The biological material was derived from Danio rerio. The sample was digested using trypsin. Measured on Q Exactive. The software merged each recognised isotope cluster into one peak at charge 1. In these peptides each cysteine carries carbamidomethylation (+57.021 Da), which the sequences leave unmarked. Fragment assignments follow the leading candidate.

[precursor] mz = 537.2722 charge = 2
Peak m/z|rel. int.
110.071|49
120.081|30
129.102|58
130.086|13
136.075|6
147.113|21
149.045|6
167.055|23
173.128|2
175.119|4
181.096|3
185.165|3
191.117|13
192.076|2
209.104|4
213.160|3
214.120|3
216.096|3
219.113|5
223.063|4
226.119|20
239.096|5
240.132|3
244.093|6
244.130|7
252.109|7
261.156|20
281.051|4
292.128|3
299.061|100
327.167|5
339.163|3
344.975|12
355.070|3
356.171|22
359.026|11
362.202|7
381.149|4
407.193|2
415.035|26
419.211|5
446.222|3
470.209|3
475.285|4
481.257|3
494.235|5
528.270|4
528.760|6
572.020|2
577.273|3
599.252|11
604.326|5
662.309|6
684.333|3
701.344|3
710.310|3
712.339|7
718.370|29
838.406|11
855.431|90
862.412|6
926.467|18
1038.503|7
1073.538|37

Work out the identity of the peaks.
147.113: y1 +K
261.156: y2 +N
362.202: y3 +T
475.285: y4 +L
604.326: y5 +E
718.370: y6 +N
855.431: y7 +H
926.467: y8 +A
219.113: b2 +FA
356.171: b3 +H
470.209: b4 +N
599.252: b5 +E
712.339: b6 +L
407.193: b7++ +T
129.102: y1-H2O
130.086: y1-NH3
244.130: y2-NH3
701.344: y6-NH3
838.406: y7-NH3
419.211: y7-H2O++
191.117: a2
528.270: p-H2O++
528.760: p-NH3++
1073.538: p
209.104: AH internal
216.096: TN internal
244.093: NE internal
252.109: HN internal
381.149: HNE internal
494.235: HNEL internal
110.071: imm H
120.081: imm F

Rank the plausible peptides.
FAHNELTNK
Estimated probability: 99%
Not ruled out: none

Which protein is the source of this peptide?
Fibromodulin (fmoda, Q4V9E0), residues 241 to 249.